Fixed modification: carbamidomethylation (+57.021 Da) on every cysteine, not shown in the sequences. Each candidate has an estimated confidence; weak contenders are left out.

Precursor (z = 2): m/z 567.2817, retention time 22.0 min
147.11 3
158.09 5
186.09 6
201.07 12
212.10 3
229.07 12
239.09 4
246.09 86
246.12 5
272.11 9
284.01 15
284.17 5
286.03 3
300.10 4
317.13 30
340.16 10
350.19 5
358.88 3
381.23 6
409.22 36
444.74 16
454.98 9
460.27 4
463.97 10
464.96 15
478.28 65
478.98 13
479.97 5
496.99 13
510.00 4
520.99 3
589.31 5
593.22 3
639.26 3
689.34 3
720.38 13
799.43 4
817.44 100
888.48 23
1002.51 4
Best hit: MNAPNQPPHK - 99%
Mods: none
Species: Homo sapiens
Interpreted peaks:
147.11,y1
284.17,y2
381.23,y3
478.28,y4
720.38,y6
817.44,y7
409.22,y7^2
888.48,y8
444.74,y8^2
1002.51,y9
246.09,b2
317.13,b3
460.27,y4-H2O
589.31,y5-NH3
229.07,b2-NH3
300.10,b3-NH3
639.26,b6-NH3
158.09,NA-CO internal
186.09,NA internal
212.10,PN internal
340.16,PNQ internal

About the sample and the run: This one is from Homo sapiens. The peptides result from digestion with trypsin. Fragmentation by HCD.